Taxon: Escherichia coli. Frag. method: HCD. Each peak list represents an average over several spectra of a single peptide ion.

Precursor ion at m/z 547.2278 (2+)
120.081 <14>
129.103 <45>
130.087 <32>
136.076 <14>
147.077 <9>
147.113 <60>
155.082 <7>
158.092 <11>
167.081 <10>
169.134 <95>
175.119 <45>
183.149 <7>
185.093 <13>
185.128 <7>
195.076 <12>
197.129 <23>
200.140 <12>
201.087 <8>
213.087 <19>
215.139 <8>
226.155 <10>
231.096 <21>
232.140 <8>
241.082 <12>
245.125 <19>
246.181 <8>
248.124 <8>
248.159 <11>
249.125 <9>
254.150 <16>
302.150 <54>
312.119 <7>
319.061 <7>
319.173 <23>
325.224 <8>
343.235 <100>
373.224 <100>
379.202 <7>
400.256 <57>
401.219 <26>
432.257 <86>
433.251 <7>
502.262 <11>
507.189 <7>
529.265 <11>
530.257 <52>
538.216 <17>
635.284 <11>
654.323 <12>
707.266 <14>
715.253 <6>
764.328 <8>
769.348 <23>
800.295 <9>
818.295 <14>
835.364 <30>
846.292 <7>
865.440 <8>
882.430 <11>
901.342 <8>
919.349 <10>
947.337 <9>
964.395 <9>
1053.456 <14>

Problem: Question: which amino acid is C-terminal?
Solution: The residue is lysine (K).

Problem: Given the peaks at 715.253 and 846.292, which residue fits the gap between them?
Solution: For a gap of 131.039, the match is methionine (M), with residue mass 131.040.

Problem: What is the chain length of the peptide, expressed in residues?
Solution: 9 amino acid residues.

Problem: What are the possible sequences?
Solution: EEAESFMTK with a sodium ion in place of a proton (+21.982 Da) (unlocalised)
Posterior probability: 98%

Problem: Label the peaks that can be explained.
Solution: 120.081 = immonium F; 129.103 = y1-H2O; 130.087 = y1-NH3; 147.113 = y1; 231.096 = a2; 241.082 = b2-H2O; 248.159 = y2; 312.119 = b3-H2O; 379.202 = y3; 538.216 = p-H2O^2+; 715.253 = b6; 764.328 = y6; 818.295 = a7; 835.364 = y7; 846.292 = b7; 919.349 = a8; 947.337 = b8; 964.395 = y8

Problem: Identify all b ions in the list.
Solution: b6, b7 and b8.